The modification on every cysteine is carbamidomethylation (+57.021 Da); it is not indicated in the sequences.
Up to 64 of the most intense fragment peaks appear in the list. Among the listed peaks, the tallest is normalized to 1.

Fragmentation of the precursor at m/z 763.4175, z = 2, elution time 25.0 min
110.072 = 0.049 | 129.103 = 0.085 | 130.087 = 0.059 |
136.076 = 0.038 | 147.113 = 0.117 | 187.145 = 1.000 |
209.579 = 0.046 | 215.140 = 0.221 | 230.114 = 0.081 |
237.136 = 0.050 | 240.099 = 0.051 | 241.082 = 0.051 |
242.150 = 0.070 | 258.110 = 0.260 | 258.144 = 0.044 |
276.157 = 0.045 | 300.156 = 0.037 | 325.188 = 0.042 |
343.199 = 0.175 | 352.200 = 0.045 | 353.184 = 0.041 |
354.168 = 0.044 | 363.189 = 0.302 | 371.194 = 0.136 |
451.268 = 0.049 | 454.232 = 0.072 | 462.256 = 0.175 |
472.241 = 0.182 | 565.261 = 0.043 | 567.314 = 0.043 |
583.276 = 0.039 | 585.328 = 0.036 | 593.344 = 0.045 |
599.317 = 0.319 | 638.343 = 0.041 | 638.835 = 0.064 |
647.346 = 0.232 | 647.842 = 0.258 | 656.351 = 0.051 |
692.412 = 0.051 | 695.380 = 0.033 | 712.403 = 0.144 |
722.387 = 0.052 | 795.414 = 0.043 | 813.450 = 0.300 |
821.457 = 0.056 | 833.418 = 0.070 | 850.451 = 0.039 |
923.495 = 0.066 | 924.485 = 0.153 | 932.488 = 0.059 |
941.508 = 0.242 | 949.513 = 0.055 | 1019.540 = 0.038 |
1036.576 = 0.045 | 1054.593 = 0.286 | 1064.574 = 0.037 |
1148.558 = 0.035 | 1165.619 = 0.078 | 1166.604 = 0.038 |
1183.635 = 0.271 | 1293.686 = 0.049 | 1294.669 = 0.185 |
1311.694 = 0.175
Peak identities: 187.145 -> a(2) | 599.317 -> y(5) | 363.189 -> y(3) | 813.450 -> y(7) | 1054.593 -> y(9) | 1183.635 -> y(10) | 258.110 -> int(QE) | 647.842 -> y(11)-NH3²⁺ | 941.508 -> y(8) | 647.346 -> y(11)-H2O²⁺ | 215.140 -> b(2) | 1294.669 -> y(11)-NH3 | 472.241 -> b(4) | 1311.694 -> y(11) | 343.199 -> b(3) | 462.256 -> y(4) | 924.485 -> y(8)-NH3 | 712.403 -> y(6) | 371.194 -> int(IQE) | 147.113 -> y(1) | 129.103 -> y(1)-H2O | 230.114 -> int(QT) | 1165.619 -> y(10)-H2O | 454.232 -> b(4)-H2O | 242.150 -> int(IQ) | 923.495 -> y(8)-H2O | 130.087 -> y(1)-NH3 | 240.099 -> int(QE-H2O) | 656.351 -> y(11)²⁺ | 237.136 -> int(HV) | 1293.686 -> y(11)-H2O | 451.268 -> int(TLHV) | 110.072 -> H immonium | 276.157 -> y(2) | 352.200 -> int(TLH) | 1036.576 -> y(9)-H2O | 258.144 -> y(2)-H2O | 567.314 -> b(5)-H2O | 325.188 -> b(3)-H2O | 353.184 -> int(IQE-H2O) | 1166.604 -> y(10)-NH3 | 1064.574 -> b(9) | 585.328 -> b(5) | 695.380 -> b(6)-H2O
What it could be:
1. TIQELQTLHVSEK, 99%
Modified residues: none | Monoisotopic mass: 1524.8148 Da | Precursor error: +3.7 ppm | Explained intensity: 87% | Protein: Apolipoprotein B-100 (APOB, A0A8M1F8I6) | Measured neutral mass: 1524.820 Da | Order not fixed by the main ion series: T1-I2

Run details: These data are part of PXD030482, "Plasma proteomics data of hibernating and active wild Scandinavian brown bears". Sample organism: Ursus arctos arctos. Peptides were produced with trypsin as the protease. Data were collected with HCD fragmentation on Q Exactive HF.